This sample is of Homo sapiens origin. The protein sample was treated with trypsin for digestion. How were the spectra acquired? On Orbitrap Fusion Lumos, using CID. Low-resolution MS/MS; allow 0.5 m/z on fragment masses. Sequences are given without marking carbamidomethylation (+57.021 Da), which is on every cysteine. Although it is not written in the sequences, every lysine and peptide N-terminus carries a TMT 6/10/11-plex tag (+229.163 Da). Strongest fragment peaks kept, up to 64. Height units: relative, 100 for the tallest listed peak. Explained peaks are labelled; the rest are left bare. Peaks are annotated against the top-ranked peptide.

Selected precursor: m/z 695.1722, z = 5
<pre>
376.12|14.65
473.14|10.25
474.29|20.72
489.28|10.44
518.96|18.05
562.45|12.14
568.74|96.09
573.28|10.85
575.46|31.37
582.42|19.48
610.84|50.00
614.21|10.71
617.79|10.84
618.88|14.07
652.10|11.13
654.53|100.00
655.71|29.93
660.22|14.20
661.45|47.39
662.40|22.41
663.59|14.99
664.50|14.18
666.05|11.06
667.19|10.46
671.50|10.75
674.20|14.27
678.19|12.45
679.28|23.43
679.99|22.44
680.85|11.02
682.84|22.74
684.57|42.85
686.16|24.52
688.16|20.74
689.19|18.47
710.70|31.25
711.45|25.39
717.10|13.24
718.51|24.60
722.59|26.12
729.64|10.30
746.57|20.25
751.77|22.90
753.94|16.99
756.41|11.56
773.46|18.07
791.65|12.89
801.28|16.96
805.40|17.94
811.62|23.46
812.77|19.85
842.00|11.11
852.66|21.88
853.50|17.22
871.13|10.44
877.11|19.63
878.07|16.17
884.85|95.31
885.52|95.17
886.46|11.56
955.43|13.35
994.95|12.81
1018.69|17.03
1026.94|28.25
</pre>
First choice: no confident match
Precursor neutral mass: 3470.825 Da